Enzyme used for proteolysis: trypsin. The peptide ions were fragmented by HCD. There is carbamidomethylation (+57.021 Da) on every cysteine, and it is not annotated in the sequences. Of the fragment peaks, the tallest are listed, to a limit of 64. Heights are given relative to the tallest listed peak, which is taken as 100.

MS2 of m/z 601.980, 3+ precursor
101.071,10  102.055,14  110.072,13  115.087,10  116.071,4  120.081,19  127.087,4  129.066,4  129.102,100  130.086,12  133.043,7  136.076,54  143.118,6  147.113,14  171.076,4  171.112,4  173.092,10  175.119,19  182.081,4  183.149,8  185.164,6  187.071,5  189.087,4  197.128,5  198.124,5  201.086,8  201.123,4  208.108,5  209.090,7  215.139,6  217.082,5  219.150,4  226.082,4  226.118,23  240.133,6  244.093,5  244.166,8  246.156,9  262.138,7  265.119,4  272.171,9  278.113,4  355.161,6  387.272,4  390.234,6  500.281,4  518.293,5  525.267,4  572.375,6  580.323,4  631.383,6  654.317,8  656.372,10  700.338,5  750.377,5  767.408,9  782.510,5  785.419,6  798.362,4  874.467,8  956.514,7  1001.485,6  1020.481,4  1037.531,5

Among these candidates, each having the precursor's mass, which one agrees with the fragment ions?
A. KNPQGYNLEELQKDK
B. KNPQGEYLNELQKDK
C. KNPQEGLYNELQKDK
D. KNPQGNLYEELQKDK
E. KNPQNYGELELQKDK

Pick C, KNPQEGLYNELQKDK.

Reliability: 99%
Fragment assignments:
147.113  y1+
262.138  y2+
390.234  y3+
518.293  y4+
631.383  y5+
874.467  y7+
1037.531  y8+
654.317  b6+
767.408  b7+
129.102  y1-H2O+
130.086  y1-NH3+
500.281  y4-H2O+
1020.481  y8-NH3+
226.118  b2-NH3+
750.377  b7-NH3+
355.161  int(PQE)
525.267  int(PQEGL)
101.071  imm Q
102.055  imm E
136.076  imm Y